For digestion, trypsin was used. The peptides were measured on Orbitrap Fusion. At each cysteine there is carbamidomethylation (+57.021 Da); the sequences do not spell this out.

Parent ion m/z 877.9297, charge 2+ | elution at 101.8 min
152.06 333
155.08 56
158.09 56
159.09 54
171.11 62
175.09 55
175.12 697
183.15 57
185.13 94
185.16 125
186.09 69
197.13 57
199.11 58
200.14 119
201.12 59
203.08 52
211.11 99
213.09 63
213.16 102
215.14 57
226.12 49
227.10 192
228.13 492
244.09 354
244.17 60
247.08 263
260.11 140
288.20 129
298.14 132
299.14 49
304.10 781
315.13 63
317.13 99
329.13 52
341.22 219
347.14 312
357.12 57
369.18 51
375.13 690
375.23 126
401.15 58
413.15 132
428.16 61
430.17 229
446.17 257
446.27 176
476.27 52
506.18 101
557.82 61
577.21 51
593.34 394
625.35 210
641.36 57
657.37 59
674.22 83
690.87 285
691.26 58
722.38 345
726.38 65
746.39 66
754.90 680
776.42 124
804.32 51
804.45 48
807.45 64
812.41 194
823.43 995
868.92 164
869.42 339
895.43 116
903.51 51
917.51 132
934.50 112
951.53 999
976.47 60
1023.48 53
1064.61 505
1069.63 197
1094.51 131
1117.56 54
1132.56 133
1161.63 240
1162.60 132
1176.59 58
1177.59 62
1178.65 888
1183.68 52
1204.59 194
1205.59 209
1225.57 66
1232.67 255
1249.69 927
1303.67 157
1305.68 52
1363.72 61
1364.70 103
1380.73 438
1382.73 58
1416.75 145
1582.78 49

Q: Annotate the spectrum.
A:
* 175.12 = y(1) +R
* 288.20 = y(2) +L
* 375.23 = y(3) +S
* 446.27 = y(4) +A
* 593.34 = y(5) +F
* 722.38 = y(6) +E
* 823.43 = y(7) +T
* 951.53 = y(8) +K
* 476.27 = y(8)^2
* 1064.61 = y(9) +L
* 1178.65 = y(10) +N
* 1249.69 = y(11) +A
* 625.35 = y(11)^2
* 1380.73 = y(12) +M
* 690.87 = y(12)^2
* 726.38 = y(13)^2 +A
* 754.90 = y(14)^2 +G
* 812.41 = y(15)^2 +D
* 247.08 = b(2) +MD
* 304.10 = b(3) +G
* 375.13 = b(4) +A
* 506.18 = b(5) +M
* 577.21 = b(6) +A
* 691.26 = b(7) +N
* 158.09 = y(1)-NH3
* 934.50 = y(8)-NH3
* 1161.63 = y(10)-NH3
* 1232.67 = y(11)-NH3
* 746.39 = y(14)-NH3^2
* 357.12 = b(4)-H2O
* 674.22 = b(7)-NH3
* 347.14 = a(4)
* 868.92 = precursor-H2O^2
* 869.42 = precursor-NH3^2
* 175.09 = AM-CO internal
* 186.09 = AN internal
* 200.14 = NL-CO internal
* 201.12 = SL internal
* 203.08 = AM internal
* 228.13 = NL internal
* 244.09 = DGA internal
* 260.11 = GAM internal
* 317.13 = MAN internal

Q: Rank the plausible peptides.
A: MDGAMANLKTEFASLR - almost certain

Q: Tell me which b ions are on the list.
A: b2, b3, b4, b5, b6 and b7.

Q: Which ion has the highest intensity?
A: For m/z 951.53, the assignment is y(8): the last 8 residues (KTEFASLR), charge 1+.